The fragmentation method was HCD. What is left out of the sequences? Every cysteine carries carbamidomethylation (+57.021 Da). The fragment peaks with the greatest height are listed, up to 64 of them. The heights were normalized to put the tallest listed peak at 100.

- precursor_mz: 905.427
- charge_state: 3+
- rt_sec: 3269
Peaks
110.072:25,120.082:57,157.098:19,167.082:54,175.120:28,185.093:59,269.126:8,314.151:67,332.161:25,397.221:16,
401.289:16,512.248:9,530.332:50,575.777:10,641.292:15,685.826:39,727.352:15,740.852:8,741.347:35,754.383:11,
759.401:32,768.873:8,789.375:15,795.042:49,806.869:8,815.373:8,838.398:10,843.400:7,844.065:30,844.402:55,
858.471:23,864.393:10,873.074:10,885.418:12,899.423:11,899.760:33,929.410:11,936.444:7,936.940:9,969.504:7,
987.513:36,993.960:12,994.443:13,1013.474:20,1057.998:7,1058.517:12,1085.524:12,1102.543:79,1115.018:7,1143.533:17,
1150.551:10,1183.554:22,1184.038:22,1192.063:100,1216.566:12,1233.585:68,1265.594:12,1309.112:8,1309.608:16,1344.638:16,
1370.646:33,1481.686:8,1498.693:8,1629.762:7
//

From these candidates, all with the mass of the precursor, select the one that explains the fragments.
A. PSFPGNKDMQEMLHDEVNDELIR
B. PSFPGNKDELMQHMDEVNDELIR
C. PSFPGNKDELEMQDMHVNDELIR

Option B: PSFPGNKDELMQHMDEVNDELIR. The counts of b and y ions that match are 20 for A, 31 for B and 19 for C.

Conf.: high, 99%
Peak assignments: 110.072 is imm(H), 120.082 is imm(F), 157.098 is a2, 167.082 is b2-H2O, 175.120 is y1, 185.093 is b2, 269.126 is internal PGN, 314.151 is b3-H2O, 332.161 is b3, 397.221 is internal PGNK, 401.289 is y3, 512.248 is internal PGNKD, 530.332 is y4, 641.292 is internal PGNKDE, 685.826 is y11(2+), 740.852 is y12-H2O(2+), 741.347 is b13(2+), 759.401 is y6, 795.042 is y20(3+), 806.869 is b14(2+), 815.373 is y13(2+), 843.400 is b8, 844.065 is y21(3+), 844.402 is y21(3+)+i, 858.471 is y7, 864.393 is b15(2+), 873.074 is y22(3+), 899.423 is parent-H2O(3+), 899.760 is parent-NH3(3+), 936.444 is y15(2+), 936.940 is y15(2+)+i, 969.504 is y8-H2O, 987.513 is y8, 993.960 is y16(2+), 1057.998 is y17(2+), 1085.524 is b10, 1102.543 is y9, 1115.018 is y18(2+), 1143.533 is y19(2+), 1183.554 is y20-NH3(2+), 1192.063 is y20(2+), 1216.566 is b11, 1233.585 is y10, 1265.594 is y21(2+), 1309.112 is y22(2+), 1309.608 is y22(2+)+i, 1344.638 is b12, 1370.646 is y11, 1481.686 is b13, 1498.693 is y12, 1629.762 is y13